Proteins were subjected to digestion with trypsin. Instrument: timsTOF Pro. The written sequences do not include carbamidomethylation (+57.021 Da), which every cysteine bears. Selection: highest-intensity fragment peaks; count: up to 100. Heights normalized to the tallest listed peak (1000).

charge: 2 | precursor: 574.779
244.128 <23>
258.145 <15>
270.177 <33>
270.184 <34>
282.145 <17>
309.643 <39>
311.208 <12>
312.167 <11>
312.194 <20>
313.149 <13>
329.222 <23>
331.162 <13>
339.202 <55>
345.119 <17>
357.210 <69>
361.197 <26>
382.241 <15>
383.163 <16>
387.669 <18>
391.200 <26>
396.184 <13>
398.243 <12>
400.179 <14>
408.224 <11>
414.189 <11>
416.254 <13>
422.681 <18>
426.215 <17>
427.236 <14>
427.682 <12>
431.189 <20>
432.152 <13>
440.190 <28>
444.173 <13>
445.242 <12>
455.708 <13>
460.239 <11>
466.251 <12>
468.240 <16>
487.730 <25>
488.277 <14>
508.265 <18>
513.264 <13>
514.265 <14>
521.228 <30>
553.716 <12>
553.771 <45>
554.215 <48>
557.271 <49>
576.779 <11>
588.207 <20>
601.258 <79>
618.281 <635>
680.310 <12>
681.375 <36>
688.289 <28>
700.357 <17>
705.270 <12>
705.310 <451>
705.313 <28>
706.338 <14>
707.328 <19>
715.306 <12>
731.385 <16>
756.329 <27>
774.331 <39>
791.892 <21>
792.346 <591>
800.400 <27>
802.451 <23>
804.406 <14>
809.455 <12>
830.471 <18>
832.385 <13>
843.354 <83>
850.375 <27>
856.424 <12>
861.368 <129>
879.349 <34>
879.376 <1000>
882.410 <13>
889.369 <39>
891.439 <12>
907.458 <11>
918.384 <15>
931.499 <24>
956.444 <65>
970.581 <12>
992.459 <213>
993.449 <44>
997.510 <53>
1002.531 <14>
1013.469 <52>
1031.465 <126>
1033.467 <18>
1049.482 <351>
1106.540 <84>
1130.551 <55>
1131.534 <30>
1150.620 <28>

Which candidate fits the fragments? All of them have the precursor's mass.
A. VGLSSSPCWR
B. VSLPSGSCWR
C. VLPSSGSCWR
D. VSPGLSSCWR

VGLSSSPCWR, labeled A. b and y ions matched in the spectrum: 11 for A, 3 for B, 3 for C and 3 for D.

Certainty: almost certain, 99%
What each peak is: y(7) (879.38); y(4) (618.28); y(6) (792.35); y(9) (1049.48); y(8) (992.46); y(7)-H2O (861.37); y(9)-H2O (1031.47); y(4)-NH3 (601.26); b(4) (357.21); b(4)-H2O (339.20); y(6)-H2O (774.33); b(3) (270.18); y(3) (521.23); y(5)-NH3 (688.29); y(7) 2+ (440.19); y(5) (705.31); y(2) (361.20); y(8)-H2O 2+ (487.73); y(7)-H2O 2+ (431.19); y(6)-H2O 2+ (387.67); internal-GLS (258.15); b(6)-H2O (513.26); internal-SSPC (432.15)